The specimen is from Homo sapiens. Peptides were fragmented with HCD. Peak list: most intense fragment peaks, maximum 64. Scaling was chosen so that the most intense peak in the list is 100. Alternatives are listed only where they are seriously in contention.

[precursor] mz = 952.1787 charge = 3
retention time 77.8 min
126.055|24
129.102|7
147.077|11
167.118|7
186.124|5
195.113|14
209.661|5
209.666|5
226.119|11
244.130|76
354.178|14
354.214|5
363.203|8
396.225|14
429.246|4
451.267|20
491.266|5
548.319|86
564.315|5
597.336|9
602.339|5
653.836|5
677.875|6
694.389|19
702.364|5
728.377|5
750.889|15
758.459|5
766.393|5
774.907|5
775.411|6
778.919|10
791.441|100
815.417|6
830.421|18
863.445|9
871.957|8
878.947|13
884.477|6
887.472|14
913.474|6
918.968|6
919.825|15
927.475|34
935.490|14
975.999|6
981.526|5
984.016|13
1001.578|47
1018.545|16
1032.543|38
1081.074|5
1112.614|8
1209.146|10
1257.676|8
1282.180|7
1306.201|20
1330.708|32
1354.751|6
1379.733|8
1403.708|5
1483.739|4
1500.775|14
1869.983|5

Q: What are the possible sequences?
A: PPPPGRPQGPPPPGGNPQQPLPPPAGKPQ (confident, 99%)

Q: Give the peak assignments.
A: y1+ (147.08) | a2+ (167.12) | int. GK (186.12) | b2+ (195.11) | y2-H2O+ (226.12) | y2+ (244.13) | int. PQQ (354.18) | y3-H2O+ (354.21) | int. PPPA (363.20) | y8++ (396.23) | y4+ (429.25) | int. PPAGK (451.27) | b10++ (491.27) | int. PPPAGK (548.32) | int. PQQPL (564.32) | y6+ (597.34) | b6+ (602.34) | y13++ (677.88) | y7+ (694.39) | b16++ (750.89) | y8+ (791.44) | b18++ (863.45) | b9+ (884.48) | y27+++ (887.47) | b19-NH3++ (918.97) | y28+++ (919.83) | b19++ (927.48) | b20++ (976.00) | b10+ (981.53) | y10+ (1001.58) | b21++ (1032.54) | b22++ (1081.07) | y11-NH3+ (1112.61) | y26++ (1282.18) | b27++ (1306.20) | y27++ (1330.71) | y13+ (1354.75) | b16-NH3+ (1483.74) | b16+ (1500.78)